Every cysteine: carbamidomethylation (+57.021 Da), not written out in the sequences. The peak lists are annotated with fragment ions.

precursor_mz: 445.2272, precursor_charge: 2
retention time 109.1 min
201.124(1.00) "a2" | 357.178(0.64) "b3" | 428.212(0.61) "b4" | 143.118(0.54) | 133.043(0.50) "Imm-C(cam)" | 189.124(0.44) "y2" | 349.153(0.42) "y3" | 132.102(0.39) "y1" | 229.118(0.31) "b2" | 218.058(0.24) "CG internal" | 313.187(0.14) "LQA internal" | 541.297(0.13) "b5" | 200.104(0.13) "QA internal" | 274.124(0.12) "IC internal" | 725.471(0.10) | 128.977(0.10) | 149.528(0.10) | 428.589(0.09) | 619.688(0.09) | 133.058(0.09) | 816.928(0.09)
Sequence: DLQAICGI
Confidence: 0.99
Modifications: only the fixed ones
Elemental formula: C37H64N10O13S
Precursor error: +2.6 ppm
Share of listed intensity explained: 81%
Bond coverage: 6 of 7
Protein match: Thrombospondin-1 (THBS1, P07996)
Termini: one end was not made by the enzyme
Residues whose order the peaks leave open: D1-L2

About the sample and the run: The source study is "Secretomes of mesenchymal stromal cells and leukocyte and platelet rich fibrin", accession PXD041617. The sample comes from Homo sapiens. Experimental condition: material: L-PRF conditioned medium; extract: conditioned medium, 3 kDa ultrafiltration. Protein digestion was performed with trypsin. Instrument and fragmentation method: LTQ Orbitrap Elite, HCD.